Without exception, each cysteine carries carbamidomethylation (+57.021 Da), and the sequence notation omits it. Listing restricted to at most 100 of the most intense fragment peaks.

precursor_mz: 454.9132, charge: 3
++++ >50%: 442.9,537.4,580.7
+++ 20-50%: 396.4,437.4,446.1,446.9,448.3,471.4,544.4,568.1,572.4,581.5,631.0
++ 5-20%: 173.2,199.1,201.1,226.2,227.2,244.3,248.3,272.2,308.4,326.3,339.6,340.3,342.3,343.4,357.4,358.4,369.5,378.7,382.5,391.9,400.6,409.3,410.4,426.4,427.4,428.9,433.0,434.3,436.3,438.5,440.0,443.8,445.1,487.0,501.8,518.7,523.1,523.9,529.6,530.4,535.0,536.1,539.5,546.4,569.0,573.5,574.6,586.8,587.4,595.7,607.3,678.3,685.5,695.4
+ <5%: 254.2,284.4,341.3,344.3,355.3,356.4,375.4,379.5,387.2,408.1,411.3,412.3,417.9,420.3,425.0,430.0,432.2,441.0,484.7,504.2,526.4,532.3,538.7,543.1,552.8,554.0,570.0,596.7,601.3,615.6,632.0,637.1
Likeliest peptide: DGVTYAALTPNLK (prob. 99%)
PTMs: none | Molecular formula: C61H99N15O20 | Bonds covered: 6 of 12 | Precursor neutral mass: 1361.718 Da
Peak assignments: 471.4 (y4) | 572.4 (y5) | 685.5 (y6) | 546.4 (y10 2+) | 173.2 (b2) | 272.2 (b3) | 607.3 (b6) | 678.3 (b7) | 396.4 (b8 2+) | 446.9 (b9 2+) | 573.5 (y5 M+1)

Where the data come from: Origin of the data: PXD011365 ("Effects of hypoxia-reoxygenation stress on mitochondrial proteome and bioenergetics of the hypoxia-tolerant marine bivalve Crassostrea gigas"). The material is from Magallana gigas. Proteins were subjected to digestion with trypsin. Fragment m/z values are accurate only to about 0.5.